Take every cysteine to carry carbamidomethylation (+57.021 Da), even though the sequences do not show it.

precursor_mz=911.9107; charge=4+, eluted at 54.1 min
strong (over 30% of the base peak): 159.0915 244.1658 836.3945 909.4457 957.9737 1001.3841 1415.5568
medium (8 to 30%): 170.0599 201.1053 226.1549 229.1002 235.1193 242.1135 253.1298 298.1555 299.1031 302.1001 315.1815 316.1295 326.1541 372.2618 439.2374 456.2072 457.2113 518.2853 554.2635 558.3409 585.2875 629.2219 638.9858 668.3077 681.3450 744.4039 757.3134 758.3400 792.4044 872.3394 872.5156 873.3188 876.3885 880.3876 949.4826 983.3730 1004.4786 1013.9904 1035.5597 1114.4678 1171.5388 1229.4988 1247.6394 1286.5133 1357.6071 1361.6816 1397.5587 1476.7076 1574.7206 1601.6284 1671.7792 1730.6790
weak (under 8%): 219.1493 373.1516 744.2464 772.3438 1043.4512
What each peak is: y2 244.17 | y3 372.26 | y4 558.34 | y6 744.40 | y8 1035.56 | y8(2+) 518.29 | y10 1247.64 | y11 1361.68 | y11(2+) 681.35 | y12 1476.71 | y15(2+) 909.45 | y16(2+) 957.97 | y16(3+) 638.99 | b2 226.15 | b4 456.21 | b6 757.31 | b7 872.34 | b8 1001.38 | b9 1114.47 | b10 1229.50 | b11 1286.51 | b12 1415.56 | b13 1601.63 | b14 1730.68 | y17-NH3(2+) 1013.99 | y19-NH3(2+) 1171.54 | b8-H2O 983.37 | b12-H2O 1397.56 | int. PM-CO 201.11 | int. PM 229.10 | int. DGE 302.10 | int. WK 315.18 | int. EW 316.13 | int. PPM 326.15 | int. GEW 373.15 | int. PPMI 439.24 | int. PMID 457.21 | int. PPMID 554.26 | int. PDDWD 629.22 | int. PPMIDN 668.31 | int. PDDWDD 744.25 | imm W 159.09
Ranking:
  KPDDWDDEIDGEWEPPMIDNPDYKGEWKPK, 99%
Molecular formula: C164H230N38O55S | Theoretical neutral mass: 3643.6089 Da | Error: +1.3 ppm | Backbone bonds with an ion: 20 of 29 | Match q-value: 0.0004 | Measured neutral mass: 3643.614 Da | Order taken from the database: K1-P2, W5-D6, P16-I18, P21-D22, Y23-K24, G25-E26, P29-K30

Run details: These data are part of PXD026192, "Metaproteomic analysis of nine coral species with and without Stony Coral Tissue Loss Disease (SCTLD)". The sample: organism: Dichocoenia stokesii; material: coral nubbin (tissue with skeleton). enzyme=trypsin. Analysis was carried out on Orbitrap Fusion Lumos.